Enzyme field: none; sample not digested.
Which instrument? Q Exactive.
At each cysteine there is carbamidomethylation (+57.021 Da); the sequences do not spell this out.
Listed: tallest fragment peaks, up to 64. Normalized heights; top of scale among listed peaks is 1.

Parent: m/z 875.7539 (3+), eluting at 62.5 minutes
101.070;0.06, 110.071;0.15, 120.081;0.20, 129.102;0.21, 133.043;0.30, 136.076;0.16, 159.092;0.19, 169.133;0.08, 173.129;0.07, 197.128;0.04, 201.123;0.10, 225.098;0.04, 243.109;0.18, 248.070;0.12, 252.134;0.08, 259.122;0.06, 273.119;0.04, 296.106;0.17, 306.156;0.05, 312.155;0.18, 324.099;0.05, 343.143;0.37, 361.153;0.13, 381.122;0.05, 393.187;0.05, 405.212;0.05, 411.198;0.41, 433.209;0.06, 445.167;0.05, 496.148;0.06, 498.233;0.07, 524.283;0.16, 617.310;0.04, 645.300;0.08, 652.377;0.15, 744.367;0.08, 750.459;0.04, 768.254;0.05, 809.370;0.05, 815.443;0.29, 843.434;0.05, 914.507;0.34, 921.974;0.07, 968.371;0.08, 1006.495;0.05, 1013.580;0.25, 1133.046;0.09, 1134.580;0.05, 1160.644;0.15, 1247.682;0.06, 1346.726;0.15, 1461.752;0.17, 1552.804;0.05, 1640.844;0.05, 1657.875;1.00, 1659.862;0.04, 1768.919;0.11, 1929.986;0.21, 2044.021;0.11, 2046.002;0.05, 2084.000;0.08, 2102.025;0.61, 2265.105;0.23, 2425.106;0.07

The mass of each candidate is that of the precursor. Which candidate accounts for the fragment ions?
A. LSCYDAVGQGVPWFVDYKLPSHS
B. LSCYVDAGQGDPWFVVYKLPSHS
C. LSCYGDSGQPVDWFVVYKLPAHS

Candidate C. The number of matched b and y ions is 7 for A, 7 for B and 20 for C.

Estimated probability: 0.99
Ion assignments:
243.109 y2
411.198 y4
524.283 y5
652.377 y6
815.443 y7
914.507 y8
1013.580 y9
1160.644 y10
1346.726 y11
1461.752 y12
1657.875 y14
921.974 y16^2+
1929.986 y17
2102.025 y19
2265.105 y20
1133.046 y20^2+
2425.106 y21
201.123 b2
361.153 b3
968.371 b9
225.098 y2-H2O
393.187 y4-H2O
1640.844 y14-NH3
1768.919 y15-NH3
2084.000 y19-H2O
343.143 b3-H2O
173.129 a2
169.133 int. PV-CO
197.128 int. PV
248.070 int. SC
273.119 int. SGQ
296.106 int. CY-CO
306.156 int. PAH
312.155 int. PVD
324.099 int. CY
381.122 int. CYG
496.148 int. CYGD
498.233 int. PVDW
645.300 int. PVDWF
744.367 int. PVDWFV
101.070 imm. Q
110.071 imm. H
120.081 imm. F
133.043 imm. C(cam)
136.076 imm. Y
159.092 imm. W